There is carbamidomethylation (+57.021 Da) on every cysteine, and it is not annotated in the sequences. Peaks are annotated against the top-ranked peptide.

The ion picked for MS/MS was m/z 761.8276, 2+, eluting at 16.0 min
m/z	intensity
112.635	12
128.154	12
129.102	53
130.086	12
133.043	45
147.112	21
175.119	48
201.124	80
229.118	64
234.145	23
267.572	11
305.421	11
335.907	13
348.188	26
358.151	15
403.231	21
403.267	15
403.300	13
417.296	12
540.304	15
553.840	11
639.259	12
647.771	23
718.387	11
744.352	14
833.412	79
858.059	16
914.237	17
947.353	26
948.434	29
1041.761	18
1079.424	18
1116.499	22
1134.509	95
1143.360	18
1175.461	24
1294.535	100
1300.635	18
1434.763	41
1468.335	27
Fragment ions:
* 147.112 = y1 +K
* 234.145 = y2 +S
* 348.188 = y3 +N
* 718.387 = y6 +RVD
* 833.412 = y7 +D
* 948.434 = y8 +D
* 1134.509 = y10 +GE
* 1294.535 = y11 +C
* 647.771 = y11 2+
* 229.118 = b2 +VE
* 1175.461 = b10
* 129.102 = y1-H2O
* 130.086 = y1-NH3
* 1116.499 = y10-H2O
* 639.259 = y11-NH3 2+
* 201.124 = a2
* 133.043 = Imm-C(cam)
Interpretation: VECGEDDRVDNSK (prob. 99%)
Molecular formula: C58H95N19O27S
Theoretical neutral mass: 1521.6366 Da
Error: +2.7 ppm
Explained intensity: 63%
Bonds covered: 8 of 12
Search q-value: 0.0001
Protein match: Elongation factor Ts, mitochondrial (G4V8Y1)
Residues: 300-312
Protein's organism: Schistosoma mansoni
Measured neutral mass: 1521.641 Da
Residues whose order the peaks leave open: V1-E2, G4-E5, R8-D10

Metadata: The specimen is from Schistosoma mansoni. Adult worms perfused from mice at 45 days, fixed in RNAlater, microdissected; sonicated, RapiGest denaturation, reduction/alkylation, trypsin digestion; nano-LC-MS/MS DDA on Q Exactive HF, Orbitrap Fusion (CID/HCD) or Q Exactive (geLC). Sample details: material: esophageal fragment; time: adult, 45 days after mouse infection. Digestion of the proteins employed trypsin.